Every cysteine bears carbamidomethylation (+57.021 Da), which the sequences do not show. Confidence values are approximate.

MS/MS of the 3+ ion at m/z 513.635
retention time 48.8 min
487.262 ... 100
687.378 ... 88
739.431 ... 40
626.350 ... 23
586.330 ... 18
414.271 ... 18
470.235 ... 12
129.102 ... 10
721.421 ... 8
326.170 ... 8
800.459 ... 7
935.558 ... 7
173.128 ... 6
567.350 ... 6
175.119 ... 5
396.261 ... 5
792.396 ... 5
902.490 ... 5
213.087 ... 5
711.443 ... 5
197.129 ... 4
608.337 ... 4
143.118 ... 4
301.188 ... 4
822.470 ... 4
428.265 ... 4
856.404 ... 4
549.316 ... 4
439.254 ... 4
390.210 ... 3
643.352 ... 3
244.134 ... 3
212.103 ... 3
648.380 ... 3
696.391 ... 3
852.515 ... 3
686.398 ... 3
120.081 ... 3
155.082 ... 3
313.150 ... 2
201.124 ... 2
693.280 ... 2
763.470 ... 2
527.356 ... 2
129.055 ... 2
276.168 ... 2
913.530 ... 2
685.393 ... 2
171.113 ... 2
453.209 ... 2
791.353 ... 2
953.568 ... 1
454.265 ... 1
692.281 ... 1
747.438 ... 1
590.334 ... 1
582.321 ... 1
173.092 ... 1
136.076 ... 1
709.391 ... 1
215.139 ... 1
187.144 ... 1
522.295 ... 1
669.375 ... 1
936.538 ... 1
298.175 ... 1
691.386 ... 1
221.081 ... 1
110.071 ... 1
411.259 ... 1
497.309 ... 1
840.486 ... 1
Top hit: ATKIPDIITVPNTR
Probability: 99%
Could also be: nothing close
PTMs: none; Monoisotopic mass: 1537.8828 Da; Bond coverage: 11 of 13; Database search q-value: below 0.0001; Measured neutral mass: 1537.883 Da; Order not fixed by the main ion series: A1-T2, P5-D6
Peak annotations:
b2-H2O	155.082
b2	173.092
TV-CO internal	173.128
y1	175.119
IT-CO internal	187.144
VP internal	197.129
TV internal	201.124
PN internal	212.103
PD internal	213.087
IT internal	215.139
y4^2+	244.134
y2	276.168
TVP internal	298.175
b3	301.188
PNT internal	313.150
IPD internal	326.170
y3	390.210
b4-H2O	396.261
ITVP internal	411.259
b4	414.271
IPDI internal	439.254
KIPD internal	454.265
y4-NH3	470.235
y4	487.262
y5	586.330
b6-H2O	608.337
b6	626.350
y6-H2O	669.375
y6	687.378
a7	711.443
b7-H2O	721.421
b7	739.431
y7	800.459
b8	852.515
y8	913.530
b9-H2O	935.558
b9-NH3	936.538
b9	953.568

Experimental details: Source species: Sordaria macrospora. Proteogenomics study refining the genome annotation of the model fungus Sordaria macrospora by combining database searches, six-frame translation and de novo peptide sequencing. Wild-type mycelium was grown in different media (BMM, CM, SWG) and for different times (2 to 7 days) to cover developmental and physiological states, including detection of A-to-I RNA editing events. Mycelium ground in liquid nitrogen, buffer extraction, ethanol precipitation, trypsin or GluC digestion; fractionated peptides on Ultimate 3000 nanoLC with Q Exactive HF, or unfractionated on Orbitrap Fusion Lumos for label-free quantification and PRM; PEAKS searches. Conditions of this sample: strain: R19027 (wild type); genotype: wild type; genome: PRJNA391581; material: mycelium; time: 7 days; medium: BMM liquid medium; method: trypsin digestion, pH 8. The digestion used trypsin.